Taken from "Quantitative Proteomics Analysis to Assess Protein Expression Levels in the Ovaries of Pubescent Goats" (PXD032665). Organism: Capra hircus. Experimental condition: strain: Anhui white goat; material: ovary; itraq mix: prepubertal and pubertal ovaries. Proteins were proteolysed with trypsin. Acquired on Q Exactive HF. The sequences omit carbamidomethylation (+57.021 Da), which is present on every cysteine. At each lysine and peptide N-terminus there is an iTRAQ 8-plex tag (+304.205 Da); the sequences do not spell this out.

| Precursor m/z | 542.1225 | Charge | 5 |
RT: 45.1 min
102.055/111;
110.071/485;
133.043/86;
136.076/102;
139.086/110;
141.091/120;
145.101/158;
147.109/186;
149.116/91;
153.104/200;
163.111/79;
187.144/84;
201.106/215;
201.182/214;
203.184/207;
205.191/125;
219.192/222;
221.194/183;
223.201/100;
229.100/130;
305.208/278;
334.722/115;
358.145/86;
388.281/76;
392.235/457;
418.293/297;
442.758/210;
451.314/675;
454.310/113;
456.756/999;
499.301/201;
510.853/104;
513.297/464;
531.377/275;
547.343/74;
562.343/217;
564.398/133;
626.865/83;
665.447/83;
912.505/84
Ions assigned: immonium E at 102.055, immonium H at 110.071, int PM-28 at 201.106, int PM at 229.100, intact tag at 305.208, b3^2 at 334.722, b4^2 at 392.235, b1 at 418.293, y1 at 451.314, b5^2 at 456.756, b6^2 at 513.297, b2 at 531.377, int NK at 547.343, b9^3 at 562.343, y2 at 564.398, b8^2 at 626.865, y3 at 665.447, b5 at 912.505
Possible peptides: {"ILHDEILNKPMETLK": "firm"}
Calculated monoisotopic mass: 2705.5918 Da | Error: -5.8 ppm | Share of listed intensity explained: 63% | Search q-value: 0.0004 | Protein: Solute carrier family 35 member A3 (SLC35A3, A0A452EH84) | Residues: 72-86 | Organism: Capra hircus | Precursor neutral mass: 2705.576 Da | Order taken from the database: L7-N8, P10-E12